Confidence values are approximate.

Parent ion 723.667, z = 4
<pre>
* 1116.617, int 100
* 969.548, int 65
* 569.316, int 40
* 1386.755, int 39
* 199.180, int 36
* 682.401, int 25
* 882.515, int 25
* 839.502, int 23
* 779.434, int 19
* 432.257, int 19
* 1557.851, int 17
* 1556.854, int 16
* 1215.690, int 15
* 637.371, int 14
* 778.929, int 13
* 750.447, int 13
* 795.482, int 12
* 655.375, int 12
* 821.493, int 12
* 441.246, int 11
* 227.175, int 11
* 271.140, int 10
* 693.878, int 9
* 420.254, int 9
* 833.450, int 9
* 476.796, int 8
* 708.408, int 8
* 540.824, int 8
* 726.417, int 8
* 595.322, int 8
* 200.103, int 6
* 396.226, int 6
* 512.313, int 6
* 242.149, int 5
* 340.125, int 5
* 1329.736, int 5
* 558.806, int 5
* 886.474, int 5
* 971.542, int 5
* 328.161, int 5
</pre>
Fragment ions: {"432.257": "y4", "569.316": "y5", "682.401": "y6", "795.482": "y7", "882.515": "y8", "969.548": "y9", "1116.617": "y10", "558.806": "y10^2", "1215.690": "y11", "1329.736": "y12", "1386.755": "y13", "693.878": "y13^2", "1556.854": "y15", "778.929": "y15^2", "227.175": "b2", "655.375": "b8", "839.502": "b10", "637.371": "b8-H2O", "750.447": "b9-H2O", "821.493": "b10-H2O", "199.180": "a2", "200.103": "internal-AGA", "242.149": "internal-IGA", "271.140": "internal-GNV", "779.434": "y15^2 13C", "1557.851": "y15 13C"}
Ranked matches:
1) LIGAGAATIALAGAAIGIGNVFSSLIHSVAR (0.90)
Modified residues: none
Elemental formula: C130H219N37O37
Theoretical neutral mass: 2890.6393 Da
Bond coverage: 14 of 30
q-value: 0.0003
Species: Arabidopsis thaliana

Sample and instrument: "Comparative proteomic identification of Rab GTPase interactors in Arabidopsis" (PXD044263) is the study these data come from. Source organism: Arabidopsis thaliana. Recorded for this sample: strain: Col-0; material: roots; treatment: naphthyl acetic acid; dose: 5 µM; time: 3 days after treatment (17 days growth); medium: 0.3x Murashige and Skoog, 1% sucrose, liquid; extract: anti-GFP co-immunoprecipitation of crosslinked microsomes. Proteins were proteolysed with trypsin. The mass spectrometer was Q Exactive.